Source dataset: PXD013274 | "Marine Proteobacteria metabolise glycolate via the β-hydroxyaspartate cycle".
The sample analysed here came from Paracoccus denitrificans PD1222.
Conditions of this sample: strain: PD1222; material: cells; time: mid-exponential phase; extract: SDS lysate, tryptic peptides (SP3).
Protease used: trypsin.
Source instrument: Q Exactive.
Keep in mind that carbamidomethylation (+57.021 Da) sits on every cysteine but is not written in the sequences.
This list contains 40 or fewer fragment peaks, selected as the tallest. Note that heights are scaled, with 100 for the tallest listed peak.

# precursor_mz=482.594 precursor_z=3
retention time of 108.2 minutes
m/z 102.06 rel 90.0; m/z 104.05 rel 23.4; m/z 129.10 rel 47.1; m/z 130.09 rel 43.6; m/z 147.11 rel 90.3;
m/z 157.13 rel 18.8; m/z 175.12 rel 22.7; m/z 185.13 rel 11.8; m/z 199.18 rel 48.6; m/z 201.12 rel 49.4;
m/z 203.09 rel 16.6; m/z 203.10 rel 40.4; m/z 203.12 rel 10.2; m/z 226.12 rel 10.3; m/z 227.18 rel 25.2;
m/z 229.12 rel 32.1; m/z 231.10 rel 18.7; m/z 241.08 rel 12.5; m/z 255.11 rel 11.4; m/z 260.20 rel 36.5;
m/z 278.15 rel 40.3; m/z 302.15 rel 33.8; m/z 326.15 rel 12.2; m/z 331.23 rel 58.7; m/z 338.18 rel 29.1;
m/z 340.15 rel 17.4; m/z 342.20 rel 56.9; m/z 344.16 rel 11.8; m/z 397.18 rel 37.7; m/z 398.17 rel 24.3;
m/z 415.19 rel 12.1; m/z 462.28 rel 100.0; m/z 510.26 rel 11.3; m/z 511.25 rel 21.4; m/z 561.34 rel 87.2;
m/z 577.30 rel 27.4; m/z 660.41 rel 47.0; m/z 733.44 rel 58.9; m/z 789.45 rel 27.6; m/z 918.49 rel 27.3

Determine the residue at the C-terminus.
K = lysine.

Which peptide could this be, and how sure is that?
1) AGNTALEEVVMALK: secure

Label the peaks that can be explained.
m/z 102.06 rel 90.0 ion E immonium; m/z 104.05 rel 23.4 ion M immonium; m/z 129.10 rel 47.1 ion y1-H2O; m/z 130.09 rel 43.6 ion y1-NH3; m/z 147.11 rel 90.3 ion y1;
m/z 157.13 rel 18.8 ion AL-CO internal; m/z 175.12 rel 22.7 ion n/a; m/z 185.13 rel 11.8 ion AL internal; m/z 199.18 rel 48.6 ion n/a; m/z 201.12 rel 49.4 ion EV-CO internal;
m/z 203.09 rel 16.6 ion MA internal; m/z 203.10 rel 40.4 ion n/a; m/z 203.12 rel 10.2 ion n/a; m/z 226.12 rel 10.3 ion n/a; m/z 227.18 rel 25.2 ion n/a;
m/z 229.12 rel 32.1 ion EV internal; m/z 231.10 rel 18.7 ion n/a; m/z 241.08 rel 12.5 ion n/a; m/z 255.11 rel 11.4 ion n/a; m/z 260.20 rel 36.5 ion y2;
m/z 278.15 rel 40.3 ion n/a; m/z 302.15 rel 33.8 ion VMA internal; m/z 326.15 rel 12.2 ion b4-H2O; m/z 331.23 rel 58.7 ion y3; m/z 338.18 rel 29.1 ion n/a;
m/z 340.15 rel 17.4 ion n/a; m/z 342.20 rel 56.9 ion n/a; m/z 344.16 rel 11.8 ion b4; m/z 397.18 rel 37.7 ion b5-H2O; m/z 398.17 rel 24.3 ion b5-NH3;
m/z 415.19 rel 12.1 ion b5; m/z 462.28 rel 100.0 ion y4; m/z 510.26 rel 11.3 ion b6-H2O; m/z 511.25 rel 21.4 ion b6-NH3; m/z 561.34 rel 87.2 ion y5;
m/z 577.30 rel 27.4 ion n/a; m/z 660.41 rel 47.0 ion y6; m/z 733.44 rel 58.9 ion n/a; m/z 789.45 rel 27.6 ion y7; m/z 918.49 rel 27.3 ion y8